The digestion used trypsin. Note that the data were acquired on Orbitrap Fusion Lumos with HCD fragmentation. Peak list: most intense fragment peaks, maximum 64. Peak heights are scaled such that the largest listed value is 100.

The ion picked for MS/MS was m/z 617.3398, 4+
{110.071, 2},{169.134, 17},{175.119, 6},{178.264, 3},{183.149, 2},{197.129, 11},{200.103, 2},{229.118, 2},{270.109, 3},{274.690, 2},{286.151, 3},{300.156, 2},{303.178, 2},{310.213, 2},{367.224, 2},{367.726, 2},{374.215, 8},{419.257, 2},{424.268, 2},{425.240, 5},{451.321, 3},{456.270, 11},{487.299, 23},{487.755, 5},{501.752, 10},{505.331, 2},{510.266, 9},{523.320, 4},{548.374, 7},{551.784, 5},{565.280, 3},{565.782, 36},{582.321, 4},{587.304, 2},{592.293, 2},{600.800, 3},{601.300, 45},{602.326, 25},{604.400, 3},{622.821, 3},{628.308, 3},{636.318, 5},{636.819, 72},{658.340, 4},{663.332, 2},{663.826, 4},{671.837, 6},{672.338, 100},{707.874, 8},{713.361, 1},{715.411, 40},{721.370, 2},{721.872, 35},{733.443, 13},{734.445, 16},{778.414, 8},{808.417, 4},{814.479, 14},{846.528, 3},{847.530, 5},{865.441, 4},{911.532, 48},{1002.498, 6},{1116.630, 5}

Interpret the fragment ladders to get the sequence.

The neutral mass is 2465.330 Da for the 4+ precursor at m/z 617.3398.

The y series goes from the C-terminus, and its starting value is water plus a proton (19.018):
y1 175.119: +156.101 = R
y2 303.178: +128.059 = Q
y3 374.215: +71.037 = A
y4 487.299: +113.084 = L/I
y5 602.326: +115.027 = D
y6 715.411: +113.085 = L/I
y7 814.479: +99.068 = V
y8 911.532: +97.053 = P
Step from the last y ion to MH+: 1554.81 = a gap of unknown composition

b series, N-terminal residue first, counted from a proton (1.007):
b1 419.257: +418.250 = N with the terminal +304.21
b2 582.321: +163.064 = Y
b4 808.417: +226.096 = a gap (could be E + P, in either order)
b5 865.441: +57.024 = G
b6 1002.498: +137.057 = H

Joining the ladders at b 1002.498 and y 911.532: 553.31 = a gap of unknown composition

Combined: [+304.2071]-NY<226.096>GH<553.31>PVLDLAQR. These steps give only the mass of each gap. Any L could be I.

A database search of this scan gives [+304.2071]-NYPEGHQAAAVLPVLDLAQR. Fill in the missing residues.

226.096: PE, 226.095 by calculation
553.31: QAAAVL, 553.322 by calculation
The peptide's calculated mass is 2465.335 Da.

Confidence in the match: near certain
Identified fragments:
672.338	b10(2+)
636.819	b9(2+)
911.532	y8
601.300	b8(2+)
715.411	y6
565.782	b7(2+)
721.872	b11(2+)
602.326	y5
487.299	y4
169.134	PV-28 internal
814.479	y7
456.270	y8(2+)
197.129	PV internal
501.752	b6(2+)
374.215	y3
778.414	b12(2+)
1002.498	b6
175.119	y1
425.240	PVLD internal
808.417	b4
582.321	b2
865.441	b5
663.826	b10-17(2+)
286.151	y2-17
628.308	b9-17(2+)
310.213	VLP internal
663.332	b10-18(2+)
419.257	b1
592.293	b8-18(2+)
303.178	y2
229.118	LD internal
110.071	immonium H
300.156	DLA internal
200.103	QA internal
713.361	b11-17(2+)